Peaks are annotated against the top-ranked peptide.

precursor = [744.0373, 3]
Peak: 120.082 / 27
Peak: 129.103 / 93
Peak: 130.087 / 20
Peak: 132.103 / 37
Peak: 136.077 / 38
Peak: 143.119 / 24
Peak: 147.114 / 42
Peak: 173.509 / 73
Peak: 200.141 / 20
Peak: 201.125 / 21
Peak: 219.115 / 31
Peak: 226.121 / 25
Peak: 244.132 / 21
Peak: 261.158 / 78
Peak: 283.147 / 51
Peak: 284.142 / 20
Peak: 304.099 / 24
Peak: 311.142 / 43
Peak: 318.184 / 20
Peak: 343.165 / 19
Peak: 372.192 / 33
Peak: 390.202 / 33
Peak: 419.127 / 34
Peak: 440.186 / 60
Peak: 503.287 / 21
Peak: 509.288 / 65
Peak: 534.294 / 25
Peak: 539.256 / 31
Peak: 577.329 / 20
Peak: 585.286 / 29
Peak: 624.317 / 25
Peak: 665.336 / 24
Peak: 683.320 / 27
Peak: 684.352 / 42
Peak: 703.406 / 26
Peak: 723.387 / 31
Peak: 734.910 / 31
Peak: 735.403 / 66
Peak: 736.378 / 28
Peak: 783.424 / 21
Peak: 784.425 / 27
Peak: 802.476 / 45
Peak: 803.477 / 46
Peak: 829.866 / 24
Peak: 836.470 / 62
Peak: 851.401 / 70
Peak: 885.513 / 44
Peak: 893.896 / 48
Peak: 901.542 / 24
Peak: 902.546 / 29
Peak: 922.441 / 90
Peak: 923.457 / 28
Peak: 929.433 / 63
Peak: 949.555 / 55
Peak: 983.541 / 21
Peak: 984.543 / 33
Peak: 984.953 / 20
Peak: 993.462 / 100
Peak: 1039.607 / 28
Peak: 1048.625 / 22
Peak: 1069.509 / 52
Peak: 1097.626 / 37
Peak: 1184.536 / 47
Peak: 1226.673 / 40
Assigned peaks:
m/z 132.103: y1
m/z 136.077: imm Y
m/z 200.141: b2
m/z 683.320: b12^2
m/z 929.433: b16^2
m/z 984.953: b18-NH3^2
m/z 993.462: b18^2
Potential peptides:
1. AKPWSTDENQAHISYEAGIL - 80%
Observed mass: 2229.090 Da

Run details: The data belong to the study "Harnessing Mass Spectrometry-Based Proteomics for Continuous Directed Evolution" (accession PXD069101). Biological source: Saccharomyces cerevisiae. Digestion of the proteins employed trypsin. The method of fragmentation was HCD.